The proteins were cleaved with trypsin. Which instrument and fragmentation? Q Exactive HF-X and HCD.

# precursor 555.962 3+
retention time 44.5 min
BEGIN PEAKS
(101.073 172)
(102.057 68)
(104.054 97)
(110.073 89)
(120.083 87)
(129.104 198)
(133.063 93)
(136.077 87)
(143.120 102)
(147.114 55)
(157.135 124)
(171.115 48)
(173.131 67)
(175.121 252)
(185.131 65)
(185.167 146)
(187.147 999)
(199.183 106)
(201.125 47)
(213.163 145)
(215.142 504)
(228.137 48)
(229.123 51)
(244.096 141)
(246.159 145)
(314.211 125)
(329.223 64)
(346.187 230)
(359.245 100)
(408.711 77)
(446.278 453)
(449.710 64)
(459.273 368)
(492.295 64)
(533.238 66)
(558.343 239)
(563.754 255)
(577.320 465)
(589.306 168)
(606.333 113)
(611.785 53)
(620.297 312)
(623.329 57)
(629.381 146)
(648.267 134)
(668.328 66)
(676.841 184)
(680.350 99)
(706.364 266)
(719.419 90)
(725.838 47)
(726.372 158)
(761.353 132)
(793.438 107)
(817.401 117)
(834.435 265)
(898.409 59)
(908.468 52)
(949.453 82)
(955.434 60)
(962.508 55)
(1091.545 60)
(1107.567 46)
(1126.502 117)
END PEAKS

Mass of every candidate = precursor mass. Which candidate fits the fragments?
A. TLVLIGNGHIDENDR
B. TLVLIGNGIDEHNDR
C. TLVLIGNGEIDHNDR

Answer: A
The b and y ion matches total 14 for A, 11 for B and 11 for C.

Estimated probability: 99%
Ion assignments: 175.121: y1 | 533.238: y4 | 648.267: y5 | 761.353: y6 | 898.409: y7 | 449.710: y7(2+) | 955.434: y8 | 1126.502: y10 | 563.754: y10(2+) | 620.297: y11(2+) | 676.841: y12(2+) | 726.372: y13(2+) | 215.142: b2 | 314.211: b3 | 611.785: y11-17(2+) | 668.328: y12-17(2+) | 623.329: b12-17(2+) | 187.147: a2 | 102.057: immonium E | 110.073: immonium H